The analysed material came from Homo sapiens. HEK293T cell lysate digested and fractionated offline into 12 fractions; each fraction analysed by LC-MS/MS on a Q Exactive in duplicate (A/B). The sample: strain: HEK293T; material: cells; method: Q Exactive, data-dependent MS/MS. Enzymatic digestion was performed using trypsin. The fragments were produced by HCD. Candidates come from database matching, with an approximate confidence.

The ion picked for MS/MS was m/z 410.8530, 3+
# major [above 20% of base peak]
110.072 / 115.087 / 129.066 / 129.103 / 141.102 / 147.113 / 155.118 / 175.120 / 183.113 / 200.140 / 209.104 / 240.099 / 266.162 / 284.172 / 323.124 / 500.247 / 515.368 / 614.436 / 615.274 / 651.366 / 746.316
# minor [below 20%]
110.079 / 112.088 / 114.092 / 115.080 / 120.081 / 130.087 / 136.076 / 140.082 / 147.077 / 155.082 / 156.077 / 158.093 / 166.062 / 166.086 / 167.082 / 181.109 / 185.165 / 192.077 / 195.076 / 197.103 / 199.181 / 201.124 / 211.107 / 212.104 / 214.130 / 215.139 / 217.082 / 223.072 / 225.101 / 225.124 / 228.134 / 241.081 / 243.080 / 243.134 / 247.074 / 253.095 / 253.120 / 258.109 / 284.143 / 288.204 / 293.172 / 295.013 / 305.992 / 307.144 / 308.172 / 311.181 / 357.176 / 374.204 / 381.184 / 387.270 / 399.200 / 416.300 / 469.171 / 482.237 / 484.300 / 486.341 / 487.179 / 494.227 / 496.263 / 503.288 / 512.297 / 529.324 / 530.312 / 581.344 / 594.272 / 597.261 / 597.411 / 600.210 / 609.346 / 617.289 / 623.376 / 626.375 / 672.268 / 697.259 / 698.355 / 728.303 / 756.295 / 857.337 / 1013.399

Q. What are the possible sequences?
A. NIEQMDTDHK (99%)

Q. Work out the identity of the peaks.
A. {"200.140": "a2", "110.072": "imm(H)", "284.172": "y2", "615.274": "y5", "129.103": "y1-H2O", "500.247": "y4", "746.316": "y6", "147.113": "y1", "266.162": "y2-H2O", "228.134": "b2", "399.200": "y3", "130.087": "y1-NH3", "597.261": "y5-H2O", "482.237": "y4-H2O", "381.184": "y3-H2O", "211.107": "b2-NH3", "728.303": "y6-H2O", "357.176": "b3", "469.171": "internal-DTDH"}

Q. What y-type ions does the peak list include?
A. y1, y2, y3, y4, y5 and y6.